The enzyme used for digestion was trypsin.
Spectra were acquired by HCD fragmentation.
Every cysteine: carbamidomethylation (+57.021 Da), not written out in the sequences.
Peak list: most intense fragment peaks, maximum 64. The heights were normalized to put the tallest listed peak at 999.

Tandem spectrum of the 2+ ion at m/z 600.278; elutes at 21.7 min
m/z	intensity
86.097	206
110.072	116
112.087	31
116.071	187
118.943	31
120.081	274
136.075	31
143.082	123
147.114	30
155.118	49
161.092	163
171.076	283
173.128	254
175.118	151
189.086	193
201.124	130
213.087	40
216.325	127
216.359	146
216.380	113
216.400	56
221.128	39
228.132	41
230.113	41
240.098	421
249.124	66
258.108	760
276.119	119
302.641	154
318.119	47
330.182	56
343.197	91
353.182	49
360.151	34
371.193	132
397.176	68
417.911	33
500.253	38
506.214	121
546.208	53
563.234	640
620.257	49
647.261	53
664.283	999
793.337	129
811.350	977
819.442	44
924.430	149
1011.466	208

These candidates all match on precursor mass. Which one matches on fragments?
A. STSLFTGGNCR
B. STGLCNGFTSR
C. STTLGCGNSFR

(A)
Series b and y, matched ions: 9 for A, 3 for B and 3 for C.

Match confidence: 0.99
Identified fragments:
  175.118 y1
  506.214 y4
  563.234 y5
  664.283 y6
  811.350 y7
  924.430 y8
  1011.466 y9
  189.086 b2
  276.119 b3
  318.119 y2-NH3
  546.208 y5-NH3
  647.261 y6-NH3
  793.337 y7-H2O
  397.176 y7-H2O²⁺
  171.076 b2-H2O
  258.108 b3-H2O
  371.193 b4-H2O
  161.092 a2
  173.128 int(SL-CO)
  201.124 int(SL)
  221.128 int(FT-CO)
  249.124 int(FT)
  86.097 imm(L/I)
  112.087 imm(R-NH3)
  120.081 imm(F)